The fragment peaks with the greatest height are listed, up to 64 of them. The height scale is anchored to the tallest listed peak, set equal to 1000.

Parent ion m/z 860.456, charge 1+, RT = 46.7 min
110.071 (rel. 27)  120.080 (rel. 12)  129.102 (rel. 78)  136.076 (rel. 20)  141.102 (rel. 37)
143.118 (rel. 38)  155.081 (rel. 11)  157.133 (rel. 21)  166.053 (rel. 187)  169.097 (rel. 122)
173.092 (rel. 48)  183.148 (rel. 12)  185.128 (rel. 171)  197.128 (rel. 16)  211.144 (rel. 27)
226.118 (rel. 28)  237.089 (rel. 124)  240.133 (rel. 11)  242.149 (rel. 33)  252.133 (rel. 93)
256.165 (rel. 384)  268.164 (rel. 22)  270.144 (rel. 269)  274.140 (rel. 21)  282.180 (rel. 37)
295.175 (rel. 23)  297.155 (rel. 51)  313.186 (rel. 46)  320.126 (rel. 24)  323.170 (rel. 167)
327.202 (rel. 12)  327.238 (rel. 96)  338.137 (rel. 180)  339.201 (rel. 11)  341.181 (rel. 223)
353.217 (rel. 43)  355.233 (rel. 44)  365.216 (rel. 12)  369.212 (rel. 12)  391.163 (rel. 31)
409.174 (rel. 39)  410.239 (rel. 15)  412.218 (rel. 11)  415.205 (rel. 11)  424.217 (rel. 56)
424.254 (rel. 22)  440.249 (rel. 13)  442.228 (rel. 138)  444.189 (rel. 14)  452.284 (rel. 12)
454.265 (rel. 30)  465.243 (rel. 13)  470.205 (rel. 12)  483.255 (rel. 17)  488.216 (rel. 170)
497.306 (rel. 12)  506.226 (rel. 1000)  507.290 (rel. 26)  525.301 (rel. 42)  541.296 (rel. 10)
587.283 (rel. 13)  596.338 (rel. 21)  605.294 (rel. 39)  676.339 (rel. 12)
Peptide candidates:
* IAAVPATAM[+15.9949], confident
Modifications: oxidation on M9 | Cleavages seen: 7 of 8 | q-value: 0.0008 | From protein: Fatty acid synthase (FASN, P49327) | Residues the ladder does not order: I1-A2
What each peak is: 506.226 (y(5)) | 256.165 (b(3)) | 270.144 (int(PAT)) | 341.181 (int(PATA)) | 166.053 (y(1)) | 338.137 (y(3)) | 185.128 (b(2)) | 488.216 (y(5)-18) | 442.228 (y(5)-64) | 237.089 (y(2)) | 169.097 (int(PA)) | 327.238 (a(4)) | 252.133 (int(PAT-18)) | 173.092 (y(2)-64) | 355.233 (b(4)) | 409.174 (y(4)) | 605.294 (y(6)) | 141.102 (int(PA-28)) | 242.149 (int(AAV)) | 391.163 (y(4)-18) | 320.126 (y(3)-18) | 268.164 (int(AVP)) | 157.133 (a(2)) | 274.140 (y(3)-64) | 197.128 (int(VP)) | 587.283 (y(6)-18) | 452.284 (b(5)) | 369.212 (int(VPAT)) | 339.201 (int(AAVP)) | 541.296 (y(6)-64)

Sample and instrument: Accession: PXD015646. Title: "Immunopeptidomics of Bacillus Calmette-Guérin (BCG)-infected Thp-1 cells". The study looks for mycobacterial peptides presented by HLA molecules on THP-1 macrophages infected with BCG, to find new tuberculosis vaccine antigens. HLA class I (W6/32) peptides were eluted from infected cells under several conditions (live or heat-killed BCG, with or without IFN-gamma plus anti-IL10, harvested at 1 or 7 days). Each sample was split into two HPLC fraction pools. Conditions of this sample: organism: Homo sapiens infected with Mycobacterium bovis BCG; strain: THP-1; material: macrophage-like cells (PMA-differentiated); treatment: infection with BCG-GFP; extract: HLA class I-bound peptides (W6/32 immunoprecipitation); fraction: pooled even HPLC fractions. The peptides under study were measured in the absence of a protease digestion step. Recorded on Orbitrap Fusion Lumos.